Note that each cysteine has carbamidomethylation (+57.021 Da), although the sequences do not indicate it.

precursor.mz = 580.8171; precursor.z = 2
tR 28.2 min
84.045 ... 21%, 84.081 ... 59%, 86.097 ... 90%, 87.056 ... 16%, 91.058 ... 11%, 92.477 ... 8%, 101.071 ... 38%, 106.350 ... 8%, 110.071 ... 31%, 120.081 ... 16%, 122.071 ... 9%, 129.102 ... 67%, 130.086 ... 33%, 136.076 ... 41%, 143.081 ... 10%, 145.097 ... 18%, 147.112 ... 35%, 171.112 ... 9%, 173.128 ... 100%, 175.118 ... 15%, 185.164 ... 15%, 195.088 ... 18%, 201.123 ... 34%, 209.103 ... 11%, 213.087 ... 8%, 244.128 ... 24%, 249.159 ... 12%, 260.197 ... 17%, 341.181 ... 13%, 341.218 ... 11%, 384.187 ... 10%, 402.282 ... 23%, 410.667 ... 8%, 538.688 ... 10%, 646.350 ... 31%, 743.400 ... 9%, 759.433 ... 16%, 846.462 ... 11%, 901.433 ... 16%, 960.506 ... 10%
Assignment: SLNSIEDVRK 99%
Modified residues: none; Formula: C48H85N15O18; Mass error: -0.0 ppm; Intensity explained: 59%; Cleavages seen: 6 of 9; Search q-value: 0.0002; Protein: inorganic diphosphatase (PPA2, A0A671X0U5); Residues: 227-236; Protein's organism: Sparus aurata; Stretches of unproven order: S1-L2, E6-D7, V8-R9
Fragment ions: immonium E-18 84.045; immonium K-17 84.081; immonium L/I 86.097; immonium N 87.056; y1-18 129.102; y1-17 130.086; y1 147.112; a2 173.128; b2 201.123; b4-18 384.187; y3 402.282; y5 646.350; y6 759.433; y7 846.462; y8 960.506

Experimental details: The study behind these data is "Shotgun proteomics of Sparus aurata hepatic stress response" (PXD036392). Organism: Sparus aurata. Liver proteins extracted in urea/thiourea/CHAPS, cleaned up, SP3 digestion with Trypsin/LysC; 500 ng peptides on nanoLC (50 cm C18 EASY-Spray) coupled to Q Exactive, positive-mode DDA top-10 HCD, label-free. Experimental condition: material: liver; trial: overcrowding; time: 54 days. Proteolysis was carried out with trypsin. Data acquired on Q Exactive.